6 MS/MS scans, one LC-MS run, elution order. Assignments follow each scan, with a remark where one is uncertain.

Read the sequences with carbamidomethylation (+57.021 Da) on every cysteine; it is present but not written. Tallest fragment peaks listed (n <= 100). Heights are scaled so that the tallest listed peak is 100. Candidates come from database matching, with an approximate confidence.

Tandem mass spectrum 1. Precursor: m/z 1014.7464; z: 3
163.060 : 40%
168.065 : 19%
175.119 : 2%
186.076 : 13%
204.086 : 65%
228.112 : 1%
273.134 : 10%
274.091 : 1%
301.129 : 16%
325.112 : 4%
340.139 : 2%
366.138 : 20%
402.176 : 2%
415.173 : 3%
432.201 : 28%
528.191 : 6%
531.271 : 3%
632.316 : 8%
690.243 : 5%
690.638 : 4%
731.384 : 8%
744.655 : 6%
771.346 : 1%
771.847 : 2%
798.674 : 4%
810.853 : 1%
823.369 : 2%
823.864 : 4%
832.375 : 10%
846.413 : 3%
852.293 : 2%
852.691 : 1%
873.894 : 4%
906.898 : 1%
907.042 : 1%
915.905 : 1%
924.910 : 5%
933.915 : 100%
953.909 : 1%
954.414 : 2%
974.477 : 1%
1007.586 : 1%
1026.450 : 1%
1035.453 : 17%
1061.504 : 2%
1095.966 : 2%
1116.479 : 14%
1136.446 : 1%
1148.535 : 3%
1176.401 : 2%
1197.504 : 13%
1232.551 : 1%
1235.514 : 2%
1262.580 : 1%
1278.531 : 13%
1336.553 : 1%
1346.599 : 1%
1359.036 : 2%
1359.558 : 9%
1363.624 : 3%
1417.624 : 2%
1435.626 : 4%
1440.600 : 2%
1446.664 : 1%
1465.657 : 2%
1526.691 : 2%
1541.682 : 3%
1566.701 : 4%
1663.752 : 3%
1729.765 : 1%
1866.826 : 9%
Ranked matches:
#1 HYTN(+1378.48)SSQDVTVPCR (0.90)
Theoretical neutral mass: 3041.2177 Da
Explained peaks: 933.915 = Y1++; 204.086 = oxonium HexNAc; 432.201 = y3; 366.138 = oxonium HexHexNAc; 168.065 = oxonium HexNAc-2H2O; 1035.453 = Y2++; 301.129 = b2; 1197.504 = Y4++; 1278.531 = Y5++; 186.076 = oxonium HexNAc-H2O; 273.134 = a2; 832.375 = Y0++; 1866.826 = Y1; 632.316 = y5; 731.384 = y6; 744.655 = Y3+++; 528.191 = oxonium Hex2HexNAc; 690.638 = Y2+++; 798.674 = Y4+++; 531.271 = y4; 1363.624 = y12; 415.173 = y3-NH3; 1663.752 = Y0; 1148.535 = y10; 846.413 = y7; 175.119 = y1; 1061.504 = y9; 1526.691 = y13; 402.176 = b3; 1346.599 = y12-NH3; 1232.551 = b11; 1262.580 = y11; 974.477 = y8; 852.691 = Y5+++

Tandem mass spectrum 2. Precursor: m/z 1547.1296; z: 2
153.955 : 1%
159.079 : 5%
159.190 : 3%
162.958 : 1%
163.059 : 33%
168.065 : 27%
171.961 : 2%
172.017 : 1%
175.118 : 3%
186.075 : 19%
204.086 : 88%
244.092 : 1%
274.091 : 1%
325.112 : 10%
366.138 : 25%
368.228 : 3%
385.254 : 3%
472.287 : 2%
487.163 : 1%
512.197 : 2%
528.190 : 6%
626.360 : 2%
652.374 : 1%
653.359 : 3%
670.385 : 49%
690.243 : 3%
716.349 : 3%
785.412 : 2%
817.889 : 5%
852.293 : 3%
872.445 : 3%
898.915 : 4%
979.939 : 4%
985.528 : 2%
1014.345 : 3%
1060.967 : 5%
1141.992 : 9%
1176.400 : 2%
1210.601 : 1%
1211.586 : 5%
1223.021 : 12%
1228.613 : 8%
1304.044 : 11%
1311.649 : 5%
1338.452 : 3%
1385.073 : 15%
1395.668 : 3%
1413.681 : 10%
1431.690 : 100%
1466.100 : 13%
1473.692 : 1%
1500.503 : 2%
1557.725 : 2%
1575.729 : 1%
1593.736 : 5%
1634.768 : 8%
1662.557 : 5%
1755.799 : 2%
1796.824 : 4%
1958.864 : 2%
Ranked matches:
#1 ENISDPTSPLR carrying about 1865 Da of N-glycan of unsettled composition (0.90)
Explained peaks: 1431.690 = Y1; 204.086 = oxonium HexNAc; 670.385 = y6; 168.065 = oxonium HexNAc-2H2O; 366.138 = oxonium HexHexNAc; 186.075 = oxonium HexNAc-H2O; 1228.613 = Y0; 1634.768 = Y2; 528.190 = oxonium Hex2HexNAc; 1060.967 = Y5++; 817.889 = Y2++; 898.915 = Y3++; 979.939 = Y4++; 1796.824 = Y3; 872.445 = y8; 385.254 = y3; 368.228 = y3-NH3; 175.118 = y1; 653.359 = y6-NH3; 716.349 = Y1++; 472.287 = y4; 785.412 = y7; 985.528 = y9; 1958.864 = Y4; 652.374 = y6-H2O; 244.092 = b2

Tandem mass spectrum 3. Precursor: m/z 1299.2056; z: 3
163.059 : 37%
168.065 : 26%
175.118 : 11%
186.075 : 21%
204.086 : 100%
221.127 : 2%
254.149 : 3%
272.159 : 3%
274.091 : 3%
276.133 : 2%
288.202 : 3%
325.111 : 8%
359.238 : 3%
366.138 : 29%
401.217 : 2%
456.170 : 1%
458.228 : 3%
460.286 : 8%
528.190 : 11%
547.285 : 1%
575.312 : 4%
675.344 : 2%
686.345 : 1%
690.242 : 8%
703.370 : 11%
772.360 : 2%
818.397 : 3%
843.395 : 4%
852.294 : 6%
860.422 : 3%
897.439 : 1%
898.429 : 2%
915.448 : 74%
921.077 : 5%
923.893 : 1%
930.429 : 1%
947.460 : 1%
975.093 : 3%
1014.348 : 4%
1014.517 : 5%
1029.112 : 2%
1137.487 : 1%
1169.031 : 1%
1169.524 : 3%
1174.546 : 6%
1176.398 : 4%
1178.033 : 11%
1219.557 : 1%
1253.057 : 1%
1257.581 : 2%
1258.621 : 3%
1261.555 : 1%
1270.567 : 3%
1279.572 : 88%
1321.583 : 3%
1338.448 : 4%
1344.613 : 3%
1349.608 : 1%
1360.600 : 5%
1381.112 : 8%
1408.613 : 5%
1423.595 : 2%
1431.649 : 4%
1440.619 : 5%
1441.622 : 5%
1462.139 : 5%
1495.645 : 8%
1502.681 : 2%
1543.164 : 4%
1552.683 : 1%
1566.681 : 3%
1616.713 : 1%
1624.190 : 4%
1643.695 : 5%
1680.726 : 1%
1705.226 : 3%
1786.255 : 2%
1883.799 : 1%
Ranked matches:
#1 GLTFQQN(+1540.53)ASSM(+15.99)CVPDQDTAIR (0.90)
Theoretical neutral mass: 3894.5916 Da
Explained peaks: 204.086 = oxonium HexNAc; 1279.572 = Y1++; 915.448 = y8; 366.138 = oxonium HexHexNAc; 168.065 = oxonium HexNAc-2H2O; 186.075 = oxonium HexNAc-H2O; 175.118 = y1; 1178.033 = Y0++; 528.190 = oxonium Hex2HexNAc; 703.370 = y6; 460.286 = y4; 1495.645 = y13; 1381.112 = Y2++; 1174.546 = y10; 1462.139 = Y3++; 1014.517 = y9; 1441.622 = b13 isotope; 1408.613 = y12; 1440.619 = b13; 921.077 = Y2+++; 1624.190 = Y5++; 1431.649 = y13-CH4SO; 575.312 = y5; 1543.164 = Y4++; 843.395 = b8-NH3; 1566.681 = y14; 458.228 = y8++; 860.422 = b8; 359.238 = y3; 975.093 = Y3+++; 1321.583 = y11; 272.159 = b3; 254.149 = b3-H2O; 1344.613 = y12-CH4SO; 818.397 = y7; 288.202 = y2; 1423.595 = b13-NH3; 1502.681 = y14-CH4SO; 1029.112 = Y4+++; 276.133 = int. FQ; 675.344 = b6; 898.429 = y8-NH3; 401.217 = b4-H2O; 772.360 = b7-NH3; 1257.581 = y11-CH4SO; 1680.726 = y15; 897.439 = y8-H2O; 930.429 = b9-NH3; 547.285 = b5; 456.170 = int. PDQD; 686.345 = y6-NH3; 947.460 = b9

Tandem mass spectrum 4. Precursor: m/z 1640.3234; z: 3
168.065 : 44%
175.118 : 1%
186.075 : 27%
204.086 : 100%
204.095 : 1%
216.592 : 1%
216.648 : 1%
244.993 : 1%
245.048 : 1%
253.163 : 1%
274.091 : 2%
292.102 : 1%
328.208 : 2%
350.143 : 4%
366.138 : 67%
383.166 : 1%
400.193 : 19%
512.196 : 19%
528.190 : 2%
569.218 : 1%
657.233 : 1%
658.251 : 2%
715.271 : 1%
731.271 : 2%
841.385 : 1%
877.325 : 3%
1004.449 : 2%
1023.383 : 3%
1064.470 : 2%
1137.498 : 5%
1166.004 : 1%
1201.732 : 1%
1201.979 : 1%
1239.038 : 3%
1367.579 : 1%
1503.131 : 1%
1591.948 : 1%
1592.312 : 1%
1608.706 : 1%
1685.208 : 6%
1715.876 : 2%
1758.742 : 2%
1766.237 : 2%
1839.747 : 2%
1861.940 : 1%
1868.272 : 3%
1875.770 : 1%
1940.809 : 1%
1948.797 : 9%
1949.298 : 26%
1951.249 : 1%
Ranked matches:
#1 RQDPASWN(+2993.08)ETFAEMSR selected as M+1 (0.90)
Theoretical neutral mass: 4916.9321 Da
Explained peaks: 204.086 = oxonium HexNAc; 366.138 = oxonium HexHexNAc; 168.065 = oxonium HexNAc-2H2O; 186.075 = oxonium HexNAc-H2O; 512.196 = oxonium HexHexNAcFuc; 400.193 = b3; 1137.498 = Y1+Fuc++; 1239.038 = Y2+Fuc++; 528.190 = oxonium Hex2HexNAc; 274.091 = oxonium NeuAc-H2O; 1064.470 = Y1++; 175.118 = y1; 1166.004 = Y2++; 657.233 = oxonium HexHexNAcNeuAc; 292.102 = oxonium NeuAc; 841.385 = b7; 383.166 = b3-NH3

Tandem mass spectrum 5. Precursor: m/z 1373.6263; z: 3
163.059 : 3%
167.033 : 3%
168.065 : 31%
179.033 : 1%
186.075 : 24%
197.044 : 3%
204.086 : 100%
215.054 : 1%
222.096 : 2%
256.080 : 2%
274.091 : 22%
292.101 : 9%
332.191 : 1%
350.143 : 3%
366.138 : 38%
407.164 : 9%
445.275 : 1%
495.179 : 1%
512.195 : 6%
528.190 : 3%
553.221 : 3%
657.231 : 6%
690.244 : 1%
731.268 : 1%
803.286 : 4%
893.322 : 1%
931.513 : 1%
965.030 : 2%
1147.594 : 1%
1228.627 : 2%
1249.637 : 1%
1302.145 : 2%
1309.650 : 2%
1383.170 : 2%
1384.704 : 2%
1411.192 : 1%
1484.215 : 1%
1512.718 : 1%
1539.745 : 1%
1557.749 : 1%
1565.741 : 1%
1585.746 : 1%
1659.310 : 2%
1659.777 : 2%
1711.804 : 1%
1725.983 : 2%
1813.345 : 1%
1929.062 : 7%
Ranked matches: no confident match

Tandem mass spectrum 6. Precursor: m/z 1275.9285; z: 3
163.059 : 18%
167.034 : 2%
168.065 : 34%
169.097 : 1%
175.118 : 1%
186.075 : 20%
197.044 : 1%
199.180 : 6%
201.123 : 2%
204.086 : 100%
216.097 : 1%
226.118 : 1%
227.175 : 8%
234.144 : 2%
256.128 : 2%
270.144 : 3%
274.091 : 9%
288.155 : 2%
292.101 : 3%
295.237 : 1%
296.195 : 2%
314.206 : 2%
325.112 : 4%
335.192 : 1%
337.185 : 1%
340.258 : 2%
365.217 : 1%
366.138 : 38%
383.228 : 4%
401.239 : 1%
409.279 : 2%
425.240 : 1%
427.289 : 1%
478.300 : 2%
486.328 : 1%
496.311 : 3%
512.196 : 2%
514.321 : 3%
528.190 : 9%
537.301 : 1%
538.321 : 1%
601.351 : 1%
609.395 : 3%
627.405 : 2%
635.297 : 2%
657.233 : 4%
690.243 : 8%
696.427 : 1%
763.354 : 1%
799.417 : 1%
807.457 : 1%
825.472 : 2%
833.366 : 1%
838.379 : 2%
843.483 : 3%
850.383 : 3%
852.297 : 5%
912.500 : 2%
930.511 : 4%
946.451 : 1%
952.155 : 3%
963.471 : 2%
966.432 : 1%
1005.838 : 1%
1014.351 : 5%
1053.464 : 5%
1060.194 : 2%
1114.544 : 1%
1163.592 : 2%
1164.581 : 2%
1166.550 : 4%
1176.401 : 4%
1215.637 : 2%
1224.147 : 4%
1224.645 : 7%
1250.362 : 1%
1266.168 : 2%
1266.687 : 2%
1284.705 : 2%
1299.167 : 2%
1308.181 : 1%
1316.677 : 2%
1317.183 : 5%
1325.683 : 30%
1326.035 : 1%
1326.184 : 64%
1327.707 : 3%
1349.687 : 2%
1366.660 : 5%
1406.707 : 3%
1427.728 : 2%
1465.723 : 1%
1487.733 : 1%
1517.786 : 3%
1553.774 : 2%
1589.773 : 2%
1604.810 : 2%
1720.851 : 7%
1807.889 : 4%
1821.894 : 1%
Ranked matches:
#1 LLISSLSESPASVSILSQADNTSK with an N-glycan of about 1378 Da, composition not settled (0.90)
Explained peaks: 204.086 = oxonium HexNAc; 1326.184 = Y1++ isotope; 366.138 = oxonium HexHexNAc; 168.065 = oxonium HexNAc-2H2O; 1325.683 = Y1++; 186.075 = oxonium HexNAc-H2O; 528.190 = oxonium Hex2HexNAc; 227.175 = b2; 1224.645 = Y0++ isotope; 199.180 = a2; 1224.147 = Y0++; 930.511 = b9; 496.311 = b5-H2O; 270.144 = int. ISS-H2O; 1517.786 = y15; 609.395 = b6-H2O; 850.383 = y8; 843.483 = b8; 514.321 = b5; 340.258 = b3; 1163.592 = y11; 963.471 = y9; 912.500 = b9-H2O; 201.123 = int. IS; 1604.810 = y16; 296.195 = int. LIS-H2O; 627.405 = b6; 314.206 = int. LIS; 1284.705 = b13; 1266.687 = b13-H2O; 256.128 = int. SPA; 409.279 = b4-H2O; 288.155 = int. ISS; 825.472 = b8-H2O; 234.144 = y2; 1349.687 = y13; 635.297 = y6; 169.097 = int. PA; 1005.838 = Y3+++; 833.366 = y8-NH3; 427.289 = b4; 401.239 = int. LISS; 486.328 = a5; 216.097 = int. SQ; 696.427 = b7-H2O; 335.192 = y3; 763.354 = y7; 946.451 = y9-NH3

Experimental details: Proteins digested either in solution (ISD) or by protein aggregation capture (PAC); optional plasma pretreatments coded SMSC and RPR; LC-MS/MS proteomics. The protein sample was treated with trypsin for digestion. The technique used to fragment the peptides was HCD.